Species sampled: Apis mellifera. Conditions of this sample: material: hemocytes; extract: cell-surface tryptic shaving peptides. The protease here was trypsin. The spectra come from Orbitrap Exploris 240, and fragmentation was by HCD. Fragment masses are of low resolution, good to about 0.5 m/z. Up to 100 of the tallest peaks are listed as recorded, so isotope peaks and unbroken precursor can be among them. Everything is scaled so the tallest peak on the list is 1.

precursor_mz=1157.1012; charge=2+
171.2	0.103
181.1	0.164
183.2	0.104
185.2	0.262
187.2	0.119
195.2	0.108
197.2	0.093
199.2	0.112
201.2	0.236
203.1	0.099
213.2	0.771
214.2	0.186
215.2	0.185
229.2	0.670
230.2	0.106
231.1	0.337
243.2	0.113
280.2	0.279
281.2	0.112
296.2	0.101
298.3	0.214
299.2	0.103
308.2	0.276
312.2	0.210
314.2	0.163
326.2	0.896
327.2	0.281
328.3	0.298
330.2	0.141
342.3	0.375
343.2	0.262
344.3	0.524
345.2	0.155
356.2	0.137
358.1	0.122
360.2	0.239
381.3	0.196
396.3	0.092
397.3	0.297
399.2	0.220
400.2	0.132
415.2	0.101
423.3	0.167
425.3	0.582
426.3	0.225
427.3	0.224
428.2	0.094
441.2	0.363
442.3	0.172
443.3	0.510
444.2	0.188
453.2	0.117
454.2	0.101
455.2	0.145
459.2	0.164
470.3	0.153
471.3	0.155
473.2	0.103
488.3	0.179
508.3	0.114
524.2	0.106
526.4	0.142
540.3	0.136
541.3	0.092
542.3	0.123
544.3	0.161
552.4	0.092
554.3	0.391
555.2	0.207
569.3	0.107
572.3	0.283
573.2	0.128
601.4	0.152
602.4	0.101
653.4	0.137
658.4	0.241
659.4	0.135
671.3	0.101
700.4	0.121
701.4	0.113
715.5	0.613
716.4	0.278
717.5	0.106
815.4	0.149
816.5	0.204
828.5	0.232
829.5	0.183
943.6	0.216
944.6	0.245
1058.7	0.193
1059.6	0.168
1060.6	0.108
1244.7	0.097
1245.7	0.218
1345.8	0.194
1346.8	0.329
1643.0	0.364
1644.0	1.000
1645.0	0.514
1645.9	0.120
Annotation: [(203.1, "a2"), (213.2, "b2-H2O"), (229.2, "y2-NH3"), (231.1, "b2"), (326.2, "b3-H2O"), (342.3, "y3-H2O"), (344.3, "b3"), (360.2, "y3"), (425.3, "b4-H2O"), (426.3, "b4-H2O M+1"), (443.3, "b4"), (444.2, "b4 M+1"), (470.3, "y4-H2O"), (471.3, "y4-NH3"), (488.3, "y4"), (544.3, "a5"), (554.3, "b5-H2O"), (572.3, "b5"), (573.2, "b5 M+1"), (601.4, "y5"), (653.4, "b6-H2O"), (658.4, "y6"), (659.4, "y6 M+1"), (671.3, "b6"), (715.5, "y7"), (716.4, "y7 M+1"), (828.5, "y8"), (943.6, "y9"), (1058.7, "y10"), (1244.7, "y11"), (1345.8, "y12"), (1643.0, "y15")]
Plausible peptides:
1) ETIVEVPTVTWDDIGGLQNVK, probability 99%
Modified residues: none
Molecular formula: C103H165N25O35
Calculated mass: 2312.1900 Da
Mass error: -0.9 ppm
Intensity explained: 45%
Backbone bonds with an ion: 15 of 20
Source protein: vesicle-fusing ATPase (409377, A0A7M7GVC8)
Measured neutral mass: 2312.188 Da
Order not shown by the fragments: E1-T2, P7-V9, N19-K21